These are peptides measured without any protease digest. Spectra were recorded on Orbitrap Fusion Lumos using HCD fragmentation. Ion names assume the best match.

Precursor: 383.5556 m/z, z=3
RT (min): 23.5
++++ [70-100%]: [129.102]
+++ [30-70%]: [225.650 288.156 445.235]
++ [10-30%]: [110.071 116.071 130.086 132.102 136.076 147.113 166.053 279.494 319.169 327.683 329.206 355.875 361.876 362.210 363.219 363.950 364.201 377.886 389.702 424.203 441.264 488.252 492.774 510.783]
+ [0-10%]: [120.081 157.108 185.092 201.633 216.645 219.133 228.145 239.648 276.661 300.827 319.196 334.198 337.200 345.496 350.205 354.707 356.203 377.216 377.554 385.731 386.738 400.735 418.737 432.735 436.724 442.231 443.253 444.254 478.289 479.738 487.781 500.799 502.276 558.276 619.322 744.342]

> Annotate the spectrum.
147.113 (y1), 157.108 (b2^2+), 288.156 (b4^2+), 445.235 (b7^2+), 129.102 (y1-H2O), 130.086 (y1-NH3), 443.253 (b3-NH3), 558.276 (b4-NH3), 744.342 (b6-NH3), 436.724 (b7-NH3^2+), 492.774 (b8-H2O^2+), 377.554 (precursor-H2O^3+), 120.081 (Imm-F)

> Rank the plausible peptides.
RRFDEGKLK - 0.99

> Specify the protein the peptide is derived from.
Calponin-3 (CNN3, Q15417), residues 150 to 158.

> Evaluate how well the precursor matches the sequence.
m/z (calc) = 383.5560; error = -1.1 ppm.

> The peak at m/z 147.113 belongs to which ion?
m/z 147.113, ion y1, the last residue (K), charge 1+.

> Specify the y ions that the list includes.
y1.